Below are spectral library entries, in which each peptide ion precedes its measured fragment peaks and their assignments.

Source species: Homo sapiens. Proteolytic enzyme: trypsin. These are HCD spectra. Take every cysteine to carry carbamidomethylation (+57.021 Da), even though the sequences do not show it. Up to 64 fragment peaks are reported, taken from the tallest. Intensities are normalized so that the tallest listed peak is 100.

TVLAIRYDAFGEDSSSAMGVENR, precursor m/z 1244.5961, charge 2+
175.119 11 y1
200.140 21
201.124 3 b2
272.135 5 y2-NH3
289.162 30 y2
309.218 3
314.207 7 b3
327.228 31
385.245 8 b4
418.205 4 y3
460.276 3
470.207 7
560.299 3
574.295 7 y5
583.293 6
654.428 7 b6
776.372 4 y7
863.401 3 y8
888.505 4
932.520 76 b8
950.443 3 y9
975.092 7
996.098 11
996.415 15
996.766 11
1003.562 6 b9
1037.469 100 y10
1052.042 18
1150.634 3 b10
1152.475 11
1153.503 12
1207.623 3
1222.594 20
1223.082 33
1224.060 12
1229.591 7
1235.613 15
1236.094 43 precursor-NH3²⁺
1237.553 10
1329.657 44
1336.696 11 b12
1337.683 11
1338.569 9 y13
1354.685 3
1383.695 3
1407.654 3
1451.715 65 b13
1481.257 3
1485.618 11 y14
1556.670 69 y15
1626.781 6
1653.682 3 y16-H2O
1671.708 11 y16
1834.760 13 y17
1835.736 10
1915.885 8
1972.913 3
1973.868 5
2199.968 12
2201.026 23
2202.997 3
2314.018 6
2315.081 6
2316.024 7
Reliability: almost certain, 99%

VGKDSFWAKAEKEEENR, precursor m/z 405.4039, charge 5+
102.056 9 imm(E)
110.072 10
112.088 4 imm(R-NH3)
115.087 5
120.081 96 imm(F)
129.103 100 a2
130.051 4
130.066 11
136.076 25
143.118 4
155.081 6
158.093 9 y1-NH3
159.092 34 imm(W)
169.097 5
173.129 4
175.072 5
175.119 34 y1
186.124 7 int(GK)
199.181 4
200.139 6 int(AK)
207.113 6
226.119 7
255.146 10
272.172 14
277.128 6
283.141 4
289.162 13 y2
296.168 7
304.679 6
319.673 5
322.188 13
332.125 4
333.670 6
343.209 13
402.695 4 y6²⁺
418.205 8 y3
440.223 9
451.234 6
457.252 39 int(WAKA)
458.265 7
463.228 4
480.257 11
486.245 4
498.268 13
502.736 9 y8²⁺
521.230 4
523.256 5
547.248 13 y4
553.251 6
562.262 7
566.785 10 y9²⁺
580.273 19 y14³⁺
587.294 7
602.303 11 y10²⁺
604.321 27
611.352 15
618.247 4
638.338 7
666.333 12
676.290 14 y5
695.340 8 y11²⁺
804.382 8 y6
933.425 5 y7
1004.464 9 y8
Reliability: almost certain, 99%